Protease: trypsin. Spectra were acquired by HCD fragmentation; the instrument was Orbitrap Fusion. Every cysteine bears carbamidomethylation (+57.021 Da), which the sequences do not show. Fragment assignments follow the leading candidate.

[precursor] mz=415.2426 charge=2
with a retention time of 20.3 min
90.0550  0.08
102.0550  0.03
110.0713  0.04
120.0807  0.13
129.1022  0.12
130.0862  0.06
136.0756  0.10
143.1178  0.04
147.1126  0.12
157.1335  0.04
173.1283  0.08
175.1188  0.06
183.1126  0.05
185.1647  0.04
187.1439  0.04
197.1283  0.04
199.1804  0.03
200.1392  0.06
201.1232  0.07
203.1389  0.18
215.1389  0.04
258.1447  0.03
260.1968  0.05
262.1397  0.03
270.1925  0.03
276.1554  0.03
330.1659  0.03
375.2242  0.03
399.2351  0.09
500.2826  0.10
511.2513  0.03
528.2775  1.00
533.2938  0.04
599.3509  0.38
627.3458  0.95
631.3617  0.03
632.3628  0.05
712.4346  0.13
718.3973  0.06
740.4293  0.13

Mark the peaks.
- 90.0550: y1
- 102.0550: imm(E)
- 203.1389: y2
- 270.1925: b2
- 399.2351: b3
- 500.2826: a4
- 511.2513: b4-NH3
- 528.2775: b4
- 599.3509: a5
- 627.3458: b5
- 712.4346: a6
- 740.4293: b6

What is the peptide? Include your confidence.
RIEEVLA
P(correct): 99%